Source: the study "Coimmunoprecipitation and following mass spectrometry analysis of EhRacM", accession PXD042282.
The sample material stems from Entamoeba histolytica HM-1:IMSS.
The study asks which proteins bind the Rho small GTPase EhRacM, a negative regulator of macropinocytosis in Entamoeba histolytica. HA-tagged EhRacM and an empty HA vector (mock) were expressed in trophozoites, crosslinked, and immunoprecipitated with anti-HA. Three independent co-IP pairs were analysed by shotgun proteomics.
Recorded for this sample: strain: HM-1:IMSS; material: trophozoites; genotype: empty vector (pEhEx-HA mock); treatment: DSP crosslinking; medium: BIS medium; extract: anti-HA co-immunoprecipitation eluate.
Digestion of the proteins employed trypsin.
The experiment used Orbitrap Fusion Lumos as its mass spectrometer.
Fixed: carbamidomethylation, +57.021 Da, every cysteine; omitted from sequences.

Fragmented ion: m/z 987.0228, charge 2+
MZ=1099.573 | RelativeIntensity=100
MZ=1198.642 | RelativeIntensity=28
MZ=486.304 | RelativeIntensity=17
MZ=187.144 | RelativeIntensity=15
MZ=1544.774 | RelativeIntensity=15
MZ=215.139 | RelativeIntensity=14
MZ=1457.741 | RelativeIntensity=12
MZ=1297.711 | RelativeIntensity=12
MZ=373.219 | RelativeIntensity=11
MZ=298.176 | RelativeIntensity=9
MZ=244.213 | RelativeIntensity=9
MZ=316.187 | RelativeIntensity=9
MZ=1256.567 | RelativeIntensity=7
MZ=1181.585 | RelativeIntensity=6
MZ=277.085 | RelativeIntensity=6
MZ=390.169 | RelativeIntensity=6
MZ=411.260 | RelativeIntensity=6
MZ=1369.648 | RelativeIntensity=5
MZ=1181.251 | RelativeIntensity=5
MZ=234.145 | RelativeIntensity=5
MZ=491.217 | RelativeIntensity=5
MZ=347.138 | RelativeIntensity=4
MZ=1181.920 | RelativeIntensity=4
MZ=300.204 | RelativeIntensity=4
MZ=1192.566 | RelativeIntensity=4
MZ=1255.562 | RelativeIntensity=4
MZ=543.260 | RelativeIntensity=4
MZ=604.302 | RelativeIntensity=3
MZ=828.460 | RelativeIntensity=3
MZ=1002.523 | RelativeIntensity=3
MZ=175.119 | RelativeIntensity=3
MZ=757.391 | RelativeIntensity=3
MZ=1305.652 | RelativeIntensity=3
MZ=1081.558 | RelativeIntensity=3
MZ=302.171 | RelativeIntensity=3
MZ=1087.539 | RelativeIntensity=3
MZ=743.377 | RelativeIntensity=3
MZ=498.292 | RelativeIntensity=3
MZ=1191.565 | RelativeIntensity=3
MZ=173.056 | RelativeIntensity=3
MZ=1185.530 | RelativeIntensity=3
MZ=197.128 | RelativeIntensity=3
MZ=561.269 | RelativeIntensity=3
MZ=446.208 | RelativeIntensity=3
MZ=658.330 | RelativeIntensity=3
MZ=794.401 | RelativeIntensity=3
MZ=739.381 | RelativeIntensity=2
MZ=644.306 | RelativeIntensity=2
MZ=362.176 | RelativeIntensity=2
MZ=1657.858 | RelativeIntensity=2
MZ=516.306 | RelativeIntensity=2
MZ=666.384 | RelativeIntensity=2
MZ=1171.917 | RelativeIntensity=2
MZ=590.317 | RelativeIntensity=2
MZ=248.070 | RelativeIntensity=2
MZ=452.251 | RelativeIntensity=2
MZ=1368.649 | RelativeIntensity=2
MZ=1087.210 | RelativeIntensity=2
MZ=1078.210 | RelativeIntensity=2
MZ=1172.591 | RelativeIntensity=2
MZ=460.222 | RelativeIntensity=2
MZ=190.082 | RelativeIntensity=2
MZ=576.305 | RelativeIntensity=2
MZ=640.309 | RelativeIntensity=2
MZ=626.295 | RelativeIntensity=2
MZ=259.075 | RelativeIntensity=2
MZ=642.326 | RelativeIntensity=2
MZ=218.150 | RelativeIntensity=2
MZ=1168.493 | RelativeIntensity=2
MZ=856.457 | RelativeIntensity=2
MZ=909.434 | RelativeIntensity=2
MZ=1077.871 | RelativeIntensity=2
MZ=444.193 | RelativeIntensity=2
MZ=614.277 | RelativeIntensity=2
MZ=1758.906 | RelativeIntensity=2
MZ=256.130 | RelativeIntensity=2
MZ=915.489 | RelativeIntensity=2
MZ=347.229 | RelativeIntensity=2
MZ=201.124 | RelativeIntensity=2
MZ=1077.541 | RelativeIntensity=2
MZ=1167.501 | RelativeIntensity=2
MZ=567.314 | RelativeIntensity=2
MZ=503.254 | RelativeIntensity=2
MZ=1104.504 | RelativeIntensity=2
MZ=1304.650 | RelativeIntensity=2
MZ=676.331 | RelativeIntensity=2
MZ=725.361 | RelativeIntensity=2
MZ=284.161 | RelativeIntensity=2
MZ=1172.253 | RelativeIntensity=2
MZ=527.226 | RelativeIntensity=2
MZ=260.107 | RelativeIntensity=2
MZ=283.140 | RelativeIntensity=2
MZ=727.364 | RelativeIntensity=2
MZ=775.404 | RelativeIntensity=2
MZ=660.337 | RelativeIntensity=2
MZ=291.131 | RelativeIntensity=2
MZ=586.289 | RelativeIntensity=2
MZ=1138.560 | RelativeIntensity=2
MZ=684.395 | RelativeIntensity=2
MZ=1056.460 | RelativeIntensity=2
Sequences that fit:
- TITLSCVVPSSGLGDIPTR, very strong
PTMs: only the fixed ones | Elemental formula: C84H145N23O29S | Backbone bonds with an ion: 13 of 18 | Measured neutral mass: 1972.031 Da | Order not fixed by the main ion series: T1-I2, G12-D15, P17-T18
Ions assigned: y1 175.119; y3 373.219; y4 486.304; y8 828.460; y9 915.489; y10 1002.523; y11 1099.573; y12 1198.642; y13 1297.711; y14 1457.741; y15 1544.774; y16 1657.858; y17 1758.906; b2 215.139; b3 316.187; b5 516.306; b6 676.331; b7 775.404; y11-H2O 1081.558; b2-H2O 197.128; b3-H2O 298.176; b4-H2O 411.260; b5-H2O 498.292; b6-H2O 658.330; b7-H2O 757.391; b8-H2O 856.457; a2 187.144; int GD 173.056; int LS 201.124; int SC 248.070; int CV 260.107; int VPS 284.161; int TLS 302.171; int SCV 347.138; int SCVV 446.208; int LSCV 460.222
Likely co-fragmented peptide: TLM(+15.99)ELLAQM(+15.99)DGFNEISK (2+, m/z 986.47): y2 234.145; y3 347.229; b3 362.176; b4 491.217; y5 590.317; b5 604.302; y7 794.401; y8 909.434; y9 1056.460; y11 1255.562; y12 1368.649